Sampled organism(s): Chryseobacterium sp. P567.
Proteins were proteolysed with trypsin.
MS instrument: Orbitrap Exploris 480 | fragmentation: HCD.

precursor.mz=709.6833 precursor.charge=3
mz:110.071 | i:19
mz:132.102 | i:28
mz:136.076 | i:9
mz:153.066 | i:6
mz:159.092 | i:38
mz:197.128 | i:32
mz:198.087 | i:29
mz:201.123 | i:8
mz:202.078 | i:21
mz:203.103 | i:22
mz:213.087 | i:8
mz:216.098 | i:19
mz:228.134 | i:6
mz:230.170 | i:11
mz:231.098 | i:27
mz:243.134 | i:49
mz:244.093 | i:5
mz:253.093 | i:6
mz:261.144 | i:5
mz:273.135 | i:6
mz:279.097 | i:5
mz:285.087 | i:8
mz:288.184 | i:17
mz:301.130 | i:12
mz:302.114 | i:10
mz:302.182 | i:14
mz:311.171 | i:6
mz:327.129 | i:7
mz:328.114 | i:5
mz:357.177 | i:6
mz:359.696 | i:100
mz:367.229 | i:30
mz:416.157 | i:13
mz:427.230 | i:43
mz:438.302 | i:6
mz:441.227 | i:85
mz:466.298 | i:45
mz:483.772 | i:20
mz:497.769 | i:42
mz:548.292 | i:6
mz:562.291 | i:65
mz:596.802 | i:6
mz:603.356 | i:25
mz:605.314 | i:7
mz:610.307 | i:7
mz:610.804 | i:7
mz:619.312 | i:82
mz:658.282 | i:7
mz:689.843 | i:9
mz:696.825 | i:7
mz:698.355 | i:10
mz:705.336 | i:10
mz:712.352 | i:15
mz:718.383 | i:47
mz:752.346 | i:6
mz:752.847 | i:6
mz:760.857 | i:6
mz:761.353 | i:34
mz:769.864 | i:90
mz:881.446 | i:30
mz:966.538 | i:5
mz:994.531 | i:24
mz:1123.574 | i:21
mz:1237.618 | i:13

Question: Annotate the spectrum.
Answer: 132.102 y_1 +I | 261.144 y_2 +E | 367.229 b_1 +[TMT6plex]-H | 466.298 b_2 +V | 603.356 b_3 +H | 302.182 b_3++ | 718.383 b_4 +D | 359.696 b_4++ | 881.446 b_5 +Y | 441.227 b_5++ | 994.531 b_6 +L | 497.769 b_6++ | 1123.574 b_7 +E | 562.291 b_7++ | 1237.618 b_8 +N | 619.312 b_8++ | 712.352 b_9++ +W | 769.864 b_10++ +D | 243.134 y_2-H2O | 610.307 b_8-H2O++ | 610.804 b_8-NH3++ | 760.857 b_10-H2O++ | 761.353 b_10-NH3++ | 438.302 a_2 | 966.538 a_6 | 198.087 internal NT-H2O | 203.103 internal TE-CO | 213.087 internal TE-H2O | 216.098 internal NT | 228.134 internal LN | 231.098 internal TE | 244.093 internal EN | 253.093 internal HD | 273.135 internal NW-CO | 279.097 internal DY | 301.130 internal NW | 302.114 internal WD | 357.177 internal LEN | 416.157 internal HDY | 110.071 imm. H | 136.076 imm. Y | 159.092 imm. W | 230.170 cleaved tag

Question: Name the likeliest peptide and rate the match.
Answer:
* [TMT6plex]-HVHDYLENWDLNTEI (firm, 99%)

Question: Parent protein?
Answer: Dihydrolipoamide acetyltransferase component of pyruvate dehydrogenase complex (EG352_04380, A0AAD0YYC0, Chryseobacterium indologenes), residues 421 to 435; number of other genes with the same peptide: 4.

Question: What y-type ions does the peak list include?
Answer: y1 and y2.

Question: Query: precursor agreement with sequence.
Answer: Since the calculated m/z is 709.6830, the error works out to +0.4 ppm.